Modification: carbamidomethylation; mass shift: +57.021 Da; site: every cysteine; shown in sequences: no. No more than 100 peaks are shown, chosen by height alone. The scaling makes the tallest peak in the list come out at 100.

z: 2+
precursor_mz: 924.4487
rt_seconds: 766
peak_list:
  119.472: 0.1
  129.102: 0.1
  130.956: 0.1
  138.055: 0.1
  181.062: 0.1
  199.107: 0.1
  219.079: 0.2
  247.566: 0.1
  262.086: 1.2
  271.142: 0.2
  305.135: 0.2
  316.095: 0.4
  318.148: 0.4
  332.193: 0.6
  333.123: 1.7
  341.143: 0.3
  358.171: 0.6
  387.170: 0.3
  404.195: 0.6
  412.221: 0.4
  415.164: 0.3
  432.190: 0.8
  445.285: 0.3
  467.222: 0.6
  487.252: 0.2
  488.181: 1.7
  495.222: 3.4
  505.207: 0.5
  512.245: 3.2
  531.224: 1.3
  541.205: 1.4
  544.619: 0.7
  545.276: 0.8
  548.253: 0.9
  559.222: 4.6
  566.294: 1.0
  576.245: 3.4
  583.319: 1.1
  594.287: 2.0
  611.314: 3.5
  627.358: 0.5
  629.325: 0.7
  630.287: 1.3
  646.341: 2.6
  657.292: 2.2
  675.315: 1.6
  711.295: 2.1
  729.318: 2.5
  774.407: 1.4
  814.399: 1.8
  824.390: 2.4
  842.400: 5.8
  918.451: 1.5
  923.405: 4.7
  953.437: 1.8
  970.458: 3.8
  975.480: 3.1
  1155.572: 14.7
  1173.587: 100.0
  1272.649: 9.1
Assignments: 332.19 = y3; 646.34 = y6; 774.41 = y7; 918.45 = y9; 975.48 = y10; 1173.59 = y12; 1272.65 = y13; 358.17 = b4; 505.21 = b5; 576.25 = b6; 675.32 = b7; 129.10 = y1-H2O; 629.33 = y6-NH3; 1155.57 = y12-H2O; 341.14 = b4-NH3; 488.18 = b5-NH3; 512.25 = b6-CH4SO; 559.22 = b6-NH3; 611.31 = b7-CH4SO; 657.29 = b7-H2O; 199.11 = internal PT; 219.08 = internal M(+15.99)A; 262.09 = internal NM(+15.99); 318.15 = internal M(+15.99)AV; 333.12 = internal NM(+15.99)A; 432.19 = internal VNM(+15.99)A
Sequences that fit:
#1 SGVNM(+15.99)AVPTGGSQSNIQGK: 90%
Mods: oxidation on M5 | Molecular formula: C74H126N24O29S | Share of listed intensity explained: 79% | Protein match: Uncharacterized protein (CHLRE_02g077850v5, A0A2K3E0A7) | Protein positions: 712-730 | Species: Chlamydomonas reinhardtii | Neutral mass: 1846.883 Da | Residues the ladder does not order: S1-N4, P8-T9, G11-S12, S14-I16, Q17-K19

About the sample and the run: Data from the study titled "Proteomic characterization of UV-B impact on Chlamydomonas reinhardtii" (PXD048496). Species sampled: Chlamydomonas reinhardtii. Conditions of this sample: material: cells, membrane-enriched pellet; treatment: UV-B; time: 16 h; medium: High Salt Medium. The proteins had been digested by trypsin. The spectra were recorded on Q Exactive HF.